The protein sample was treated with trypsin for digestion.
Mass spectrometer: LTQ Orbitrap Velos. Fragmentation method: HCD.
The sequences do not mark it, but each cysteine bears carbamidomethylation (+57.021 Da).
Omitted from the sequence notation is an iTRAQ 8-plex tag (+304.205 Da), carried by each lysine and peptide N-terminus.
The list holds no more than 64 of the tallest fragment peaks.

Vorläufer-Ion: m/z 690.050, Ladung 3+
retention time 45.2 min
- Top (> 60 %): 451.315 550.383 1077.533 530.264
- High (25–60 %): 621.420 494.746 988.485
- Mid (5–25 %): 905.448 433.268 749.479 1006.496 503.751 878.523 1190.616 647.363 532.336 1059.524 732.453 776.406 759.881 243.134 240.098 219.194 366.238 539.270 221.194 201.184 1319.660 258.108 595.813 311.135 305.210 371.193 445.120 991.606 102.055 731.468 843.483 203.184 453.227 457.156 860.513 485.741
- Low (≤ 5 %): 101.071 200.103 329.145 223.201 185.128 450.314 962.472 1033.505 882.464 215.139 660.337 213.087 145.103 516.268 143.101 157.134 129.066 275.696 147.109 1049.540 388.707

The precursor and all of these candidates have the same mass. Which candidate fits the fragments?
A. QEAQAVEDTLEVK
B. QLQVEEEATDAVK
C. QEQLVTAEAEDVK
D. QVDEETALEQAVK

Choice D (QVDEETALEQAVK). Matches (b and y ions) = 4 for A, 5 for B, 4 for C and 16 for D.

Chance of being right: 0.99
Assigned peaks: immonium Q 101.071; immonium E 102.055; internal-AL-CO 157.134; internal-AL 185.128; internal-QA 200.103; internal-LE-CO 215.139; internal-EQ-H2O 240.098; internal-LE 243.134; internal-EQ 258.108; y2²⁺ 275.696; cleaved tag 305.210; internal-EQA-H2O 311.135; internal-EQA 329.145; internal-LEQ 371.193; b1 433.268; y1 451.315; b2 532.336; y2 550.383; y3 621.420; b3 647.363; y4-H2O 731.468; y4-NH3 732.453; y4 749.479; b4 776.406; y5-H2O 860.513; y5 878.523; b5 905.448; b6-H2O 988.485; y6 991.606; b6 1006.496; a7 1049.540; b7-H2O 1059.524; b7 1077.533; b8 1190.616; b9 1319.660